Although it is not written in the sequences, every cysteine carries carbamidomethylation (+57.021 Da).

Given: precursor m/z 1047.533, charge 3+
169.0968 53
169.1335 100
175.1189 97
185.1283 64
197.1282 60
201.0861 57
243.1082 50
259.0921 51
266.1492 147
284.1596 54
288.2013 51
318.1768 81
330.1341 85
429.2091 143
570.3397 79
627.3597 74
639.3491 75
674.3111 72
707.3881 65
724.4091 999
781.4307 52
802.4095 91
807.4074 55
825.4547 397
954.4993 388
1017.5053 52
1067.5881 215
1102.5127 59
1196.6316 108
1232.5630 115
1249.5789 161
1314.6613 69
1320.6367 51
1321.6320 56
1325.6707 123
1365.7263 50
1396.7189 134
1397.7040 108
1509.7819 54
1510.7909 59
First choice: VSNQPLYNGEFPVSVLAEEIETPGPGQIR
Est. probability: 99%
Other possibilities: none found
Elemental formula: C140H218N36O46
Bond coverage: 17 of 28
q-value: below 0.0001
Observed mass: 3139.577 Da
Marked peaks: [(724.4091, "y7"), (825.4547, "y8"), (954.4993, "y9"), (1067.5881, "y10"), (1249.5789, "b11"), (266.1492, "internal PVS-H2O"), (429.2091, "b4"), (1396.7189, "y13"), (1325.6707, "y12"), (1232.5630, "b11-NH3"), (1196.6316, "y11"), (169.1335, "internal PV-CO"), (175.1189, "y1"), (802.4095, "b7"), (570.3397, "y5"), (639.3491, "b6"), (627.3597, "y6"), (674.3111, "internal PLYNGE"), (707.3881, "y7-NH3"), (185.1283, "internal LA"), (197.1282, "internal PV"), (1510.7909, "y14 isotope"), (1102.5127, "b10"), (201.0861, "internal AE"), (284.1596, "internal PVS"), (1509.7819, "y14"), (169.0968, "b2-H2O"), (288.2013, "y2"), (259.0921, "internal EE"), (243.1082, "internal NQ")]

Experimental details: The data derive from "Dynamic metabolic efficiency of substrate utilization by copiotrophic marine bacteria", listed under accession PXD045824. The study covers Alteromonas macleodii and Ruegeria pomeroyi DSS-3. Proteolysis: trypsin. Which instrument? Orbitrap Fusion.